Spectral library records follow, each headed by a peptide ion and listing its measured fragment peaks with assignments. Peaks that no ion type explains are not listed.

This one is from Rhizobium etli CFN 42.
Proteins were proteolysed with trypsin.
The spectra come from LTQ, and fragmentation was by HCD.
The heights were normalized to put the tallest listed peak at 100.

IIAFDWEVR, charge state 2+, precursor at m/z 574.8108
(1035.535 : 14.11) = y8
(922.445 : 100.00) = y7
(852.407 : 21.83) = y6+i
(851.409 : 21.60) = y6
(704.340 : 11.59) = y5
(589.312 : 16.80) = y4
(298.214 : 4.36) = b3
(274.189 : 6.24) = y2
(227.176 : 20.82) = b2
(199.182 : 55.85) = a2
(175.120 : 29.71) = y1
(158.093 : 4.21) = y1-NH3
(120.082 : 62.58) = imm. F
Probability: 0.99

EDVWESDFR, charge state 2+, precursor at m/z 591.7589
(1053.466 : 5.02) = y8
(938.440 : 17.54) = y7
(839.372 : 100.00) = y6
(653.292 : 79.44) = y5
(635.280 : 10.60) = y5-H2O
(524.249 : 42.50) = y4
(512.216 : 11.19) = b4-H2O
(437.215 : 6.31) = y3
(420.191 : 5.28) = y6(2+)
(411.676 : 11.14) = y6-NH3(2+)
(344.147 : 12.38) = b3
(326.137 : 4.27) = b3-H2O
(322.189 : 66.99) = y2
(316.131 : 7.68) = int WE
(286.156 : 7.37) = int VW
(258.162 : 4.61) = int VW-CO
(245.078 : 49.49) = b2
(227.067 : 20.51) = b2-H2O
(217.083 : 7.06) = a2
(175.120 : 19.09) = y1
(159.093 : 38.84) = imm. W
(120.082 : 10.97) = imm. F
Probability: 0.99

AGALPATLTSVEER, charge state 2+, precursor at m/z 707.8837
(1102.579 : 100.00) = y10
(1084.566 : 2.94) = y10-H2O
(1005.525 : 10.71) = y9
(934.488 : 17.04) = y8
(916.487 : 3.04) = y8-H2O
(833.441 : 8.51) = y7
(720.355 : 14.17) = y6
(619.307 : 5.72) = y5
(608.837 : 1.36) = y11(2+)+i
(608.337 : 1.26) = y11(2+)
(551.793 : 14.84) = y10(2+)
(542.788 : 8.78) = y10-H2O(2+)
(532.274 : 1.41) = y4
(458.745 : 1.64) = y8-H2O(2+)
(433.207 : 1.44) = y3
(383.229 : 1.61) = int LPAT
(313.188 : 4.91) = b4
(304.163 : 3.91) = y2
(285.194 : 14.83) = a4
(270.146 : 4.55) = int PAT
(252.135 : 1.30) = int PAT-H2O
(242.151 : 2.16) = int GAL
(215.140 : 3.23) = int TL
(200.104 : 29.79) = b3
(197.129 : 1.36) = int TL-H2O
(187.145 : 2.56) = int TL-CO
(175.120 : 7.77) = y1
(169.098 : 5.47) = int PA
(141.103 : 3.16) = int PA-CO
(129.067 : 2.41) = b2
Probability: 0.99

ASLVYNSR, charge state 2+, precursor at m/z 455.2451
(838.445 : 6.84) = y7
(820.433 : 1.73) = y7-H2O
(751.413 : 26.22) = y6
(638.328 : 71.29) = y5
(621.303 : 1.95) = y5-NH3
(620.319 : 1.08) = y5-H2O
(539.260 : 100.00) = y4
(522.233 : 4.18) = y4-NH3
(521.250 : 1.40) = y4-H2O
(376.195 : 11.51) = y3
(371.231 : 1.62) = b4
(359.169 : 3.15) = y3-NH3
(343.236 : 2.69) = a4
(319.669 : 1.43) = y5(2+)
(300.193 : 1.46) = int SLV
(278.115 : 1.43) = int YN
(272.162 : 6.00) = b3
(263.140 : 1.01) = int VY
(262.152 : 2.66) = y2
(254.151 : 33.81) = b3-H2O
(245.125 : 2.78) = y2-NH3
(235.146 : 1.17) = int VY-CO
(213.161 : 5.33) = int LV
(201.124 : 5.48) = int SL
(185.166 : 15.99) = int LV-CO
(175.120 : 7.42) = y1
(173.129 : 9.61) = int SL-CO
(159.077 : 7.59) = b2
(158.093 : 1.68) = y1-NH3
(141.067 : 1.49) = b2-H2O
(136.076 : 3.44) = imm. Y
(131.082 : 8.47) = a2
Probability: 0.99